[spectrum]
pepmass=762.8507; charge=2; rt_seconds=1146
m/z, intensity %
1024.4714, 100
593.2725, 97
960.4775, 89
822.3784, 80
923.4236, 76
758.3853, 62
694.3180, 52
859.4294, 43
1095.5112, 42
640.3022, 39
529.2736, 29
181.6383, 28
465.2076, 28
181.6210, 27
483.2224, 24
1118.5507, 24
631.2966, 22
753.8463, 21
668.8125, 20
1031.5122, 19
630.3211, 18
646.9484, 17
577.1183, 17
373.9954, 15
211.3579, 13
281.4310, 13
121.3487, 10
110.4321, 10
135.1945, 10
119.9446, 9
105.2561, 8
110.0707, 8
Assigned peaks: y5 at 593.2725; y6 +T at 694.3180; y8 +GA at 822.3784; y9 +T at 923.4236; y10 +T at 1024.4714; y11 +A at 1095.5112; y13^2 +PS at 640.3022; y14^2 +G at 668.8125; y5-CH4SO at 529.2736; y6-CH4SO at 630.3211; y8-CH4SO at 758.3853; y9-CH4SO at 859.4294; y10-CH4SO at 960.4775; y11-CH4SO at 1031.5122; y12-CH4SO at 1118.5507; y13-H2O^2 at 631.2966; b6-H2O at 483.2224; prec-H2O^2 at 753.8463
Ranking: {"TSGPSATTGATPSSM(+15.99)R": 0.99}
Molecular formula: C59H101N19O26S
Precursor mass error: -1.1 ppm
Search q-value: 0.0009
Order taken from the database: T1-S2, P4-S5, G9-A10, P12-R16

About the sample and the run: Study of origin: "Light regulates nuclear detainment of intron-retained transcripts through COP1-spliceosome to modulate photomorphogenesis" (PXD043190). Organism(s): Arabidopsis thaliana. Sample conditions: genotype: DCS3 overexpression (HA tag); treatment: immunoprecipitation bait DCS3 (HA tag). The protease used was trypsin. Setup: Orbitrap Fusion, HCD.